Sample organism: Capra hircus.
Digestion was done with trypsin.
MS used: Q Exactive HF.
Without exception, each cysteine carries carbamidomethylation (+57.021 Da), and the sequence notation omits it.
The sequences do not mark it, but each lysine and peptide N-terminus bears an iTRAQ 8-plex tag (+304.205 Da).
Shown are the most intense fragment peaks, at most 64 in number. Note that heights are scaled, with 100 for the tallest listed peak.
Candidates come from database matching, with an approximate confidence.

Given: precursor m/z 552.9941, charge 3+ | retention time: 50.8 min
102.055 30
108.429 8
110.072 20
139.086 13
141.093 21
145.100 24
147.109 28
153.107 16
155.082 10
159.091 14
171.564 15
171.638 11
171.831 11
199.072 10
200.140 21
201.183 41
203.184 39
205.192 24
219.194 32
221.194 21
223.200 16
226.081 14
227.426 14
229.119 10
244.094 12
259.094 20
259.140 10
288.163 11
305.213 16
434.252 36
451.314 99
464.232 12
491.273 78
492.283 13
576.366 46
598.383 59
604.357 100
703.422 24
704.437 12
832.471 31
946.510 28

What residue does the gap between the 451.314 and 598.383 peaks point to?
For a gap of 147.069, the match is phenylalanine (F), with residue mass 147.068.

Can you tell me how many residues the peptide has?
A total of 9 residues.

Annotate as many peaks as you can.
[(451.314, "y1"), (598.383, "y2"), (434.252, "b1"), (491.273, "b2"), (604.357, "b3"), (703.422, "b4"), (832.471, "b5"), (946.510, "b6"), (576.366, "a3"), (229.119, "int(VE)"), (102.055, "imm E"), (305.213, "intact tag")]

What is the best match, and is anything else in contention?
EGIVENLFK
How sure: 99%

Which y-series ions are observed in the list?
y1 and y2.

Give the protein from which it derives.
DDB1- and CUL4-associated factor 1 (A0A8C2PIU6), residues 126 to 134 (other genes whose proteins hold it: 7).